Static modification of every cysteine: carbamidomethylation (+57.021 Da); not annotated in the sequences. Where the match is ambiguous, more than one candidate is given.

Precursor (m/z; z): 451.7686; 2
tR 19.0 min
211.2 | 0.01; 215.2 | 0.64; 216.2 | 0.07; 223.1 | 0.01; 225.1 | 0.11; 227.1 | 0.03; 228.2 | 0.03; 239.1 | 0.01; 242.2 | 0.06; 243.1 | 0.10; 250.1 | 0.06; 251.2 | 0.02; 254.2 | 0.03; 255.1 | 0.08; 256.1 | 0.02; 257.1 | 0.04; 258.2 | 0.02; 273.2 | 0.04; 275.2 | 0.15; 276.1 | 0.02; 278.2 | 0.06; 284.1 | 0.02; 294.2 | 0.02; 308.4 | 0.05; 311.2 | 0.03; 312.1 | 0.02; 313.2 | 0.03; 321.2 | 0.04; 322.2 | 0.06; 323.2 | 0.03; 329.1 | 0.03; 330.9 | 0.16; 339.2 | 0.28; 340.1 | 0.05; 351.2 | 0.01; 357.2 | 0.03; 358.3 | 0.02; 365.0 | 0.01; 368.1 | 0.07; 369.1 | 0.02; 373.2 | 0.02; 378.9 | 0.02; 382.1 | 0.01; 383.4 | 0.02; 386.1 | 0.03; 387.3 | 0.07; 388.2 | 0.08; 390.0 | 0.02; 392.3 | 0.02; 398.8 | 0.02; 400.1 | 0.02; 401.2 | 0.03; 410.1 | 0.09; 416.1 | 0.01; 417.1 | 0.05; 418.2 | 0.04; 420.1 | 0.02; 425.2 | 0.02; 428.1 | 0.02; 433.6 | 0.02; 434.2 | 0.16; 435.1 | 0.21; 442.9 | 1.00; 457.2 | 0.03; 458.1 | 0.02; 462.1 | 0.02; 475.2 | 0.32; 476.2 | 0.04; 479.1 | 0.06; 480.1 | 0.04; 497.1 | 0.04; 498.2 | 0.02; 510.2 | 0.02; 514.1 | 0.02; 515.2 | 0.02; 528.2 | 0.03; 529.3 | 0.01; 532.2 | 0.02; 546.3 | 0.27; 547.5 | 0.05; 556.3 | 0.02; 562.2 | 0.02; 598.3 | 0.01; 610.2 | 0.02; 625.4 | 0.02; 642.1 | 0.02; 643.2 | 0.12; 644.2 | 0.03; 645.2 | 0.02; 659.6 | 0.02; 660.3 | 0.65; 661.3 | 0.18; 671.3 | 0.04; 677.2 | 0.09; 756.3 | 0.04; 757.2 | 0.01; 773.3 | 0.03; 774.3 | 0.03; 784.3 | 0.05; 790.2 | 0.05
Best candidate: EINASLKK
Conf.: secure
Runners-up: none
PTMs: none
Calculated mass: 901.5233 Da
Precursor error: -0.7 ppm
Explained intensity: 62%
Source protein: ABC transporter glutamine-binding protein GlnH (glnH, O34563)
Position in protein: 245-252
Species: Bacillus subtilis
Neutral mass: 901.523 Da
Fragment matches:
442.9	precursor-H2O^2
660.3	y6
215.2	a2
475.2	y4
339.2	b3-H2O
546.3	y5
661.3	y6+i
330.9	y6^2
275.2	y2
643.2	y6-NH3
225.1	b2-H2O
243.1	b2
410.1	b4-H2O
388.2	y3
547.5	y5+i
497.1	b5-H2O
476.2	y4+i
644.2	y6-NH3+i
773.3	y7
357.2	b3
329.1	a3

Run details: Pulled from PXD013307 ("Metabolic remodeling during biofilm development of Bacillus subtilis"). Species: Bacillus subtilis subsp. subtilis NCIB 3610 = ATCC 6051 = DSM 10. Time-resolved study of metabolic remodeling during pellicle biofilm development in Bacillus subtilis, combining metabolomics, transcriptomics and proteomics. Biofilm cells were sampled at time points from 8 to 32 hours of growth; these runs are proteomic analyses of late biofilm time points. Conditions of this sample: strain: NCIB 3610; material: pellicle biofilm cells; time: 28 h. The digesting enzyme was trypsin. These are HCD spectra. MS2 resolution: low (0.5 m/z tolerance).